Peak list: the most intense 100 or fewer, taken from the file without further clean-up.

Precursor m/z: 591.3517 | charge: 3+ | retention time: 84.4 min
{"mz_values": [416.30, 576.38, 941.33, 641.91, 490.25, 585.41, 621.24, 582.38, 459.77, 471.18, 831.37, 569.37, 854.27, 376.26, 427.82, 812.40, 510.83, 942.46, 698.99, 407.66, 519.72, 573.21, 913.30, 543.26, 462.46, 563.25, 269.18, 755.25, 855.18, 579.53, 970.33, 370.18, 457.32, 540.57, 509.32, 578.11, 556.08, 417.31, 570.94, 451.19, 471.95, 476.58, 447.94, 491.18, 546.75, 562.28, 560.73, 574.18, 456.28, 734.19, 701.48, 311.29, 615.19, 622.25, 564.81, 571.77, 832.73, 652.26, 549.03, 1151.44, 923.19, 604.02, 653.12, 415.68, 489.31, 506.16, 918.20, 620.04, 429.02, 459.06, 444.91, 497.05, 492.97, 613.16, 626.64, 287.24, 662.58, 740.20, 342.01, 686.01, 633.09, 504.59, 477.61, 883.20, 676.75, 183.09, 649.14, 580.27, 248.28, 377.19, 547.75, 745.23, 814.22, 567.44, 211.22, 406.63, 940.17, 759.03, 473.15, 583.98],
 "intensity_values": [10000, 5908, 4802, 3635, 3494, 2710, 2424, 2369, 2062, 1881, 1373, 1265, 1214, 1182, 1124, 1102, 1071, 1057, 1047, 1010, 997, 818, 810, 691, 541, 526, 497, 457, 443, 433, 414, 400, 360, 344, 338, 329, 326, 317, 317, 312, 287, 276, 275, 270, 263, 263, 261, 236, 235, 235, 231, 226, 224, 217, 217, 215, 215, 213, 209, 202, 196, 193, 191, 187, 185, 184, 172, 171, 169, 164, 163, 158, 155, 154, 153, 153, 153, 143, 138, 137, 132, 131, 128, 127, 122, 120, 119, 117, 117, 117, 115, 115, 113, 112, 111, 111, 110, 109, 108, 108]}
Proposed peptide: [TMT6plex]-SLLPDVSPIMNK[TMT6plex] (confidence 99%)
Mods: a TMT 6/10/11-plex tag on the N-terminus and a TMT 6/10/11-plex tag on K12
Chemical formula: C74[13C]8H140N16[15N]2O22S
Theoretical neutral mass: 1771.0319 Da
Precursor error: +0.8 ppm
Explained intensity: 69%
Bonds covered: 8 of 11
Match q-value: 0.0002
Peak annotations: y5^2+ (416.30); b9^2+ (576.38); b7 (941.33); b10^2+ (641.91); y2 (490.25); p-H2O^3+ (585.41); y3 (621.24); y6^2+ (459.77); b7^2+ (471.18); y5 (831.37); b6 (854.27); y1 (376.26); b6^2+ (427.82); b8-H2O^2+ (510.83); b7 M+1 (942.46); b11^2+ (698.99); b8^2+ (519.72); b3 (543.26); b5 (755.25); b6 M+1 (855.18); y7^2+ (509.32); y2 M+1 (491.18); y4 (734.19); y9^2+ (615.19); b9 (1151.44); y1 M+1 (377.19)

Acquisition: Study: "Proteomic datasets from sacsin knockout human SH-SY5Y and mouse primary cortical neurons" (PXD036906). Taxonomy: Mus musculus. Digestion protease: trypsin. Fragmentation used: CID. The fragment scans are low resolution (about ±0.5 m/z).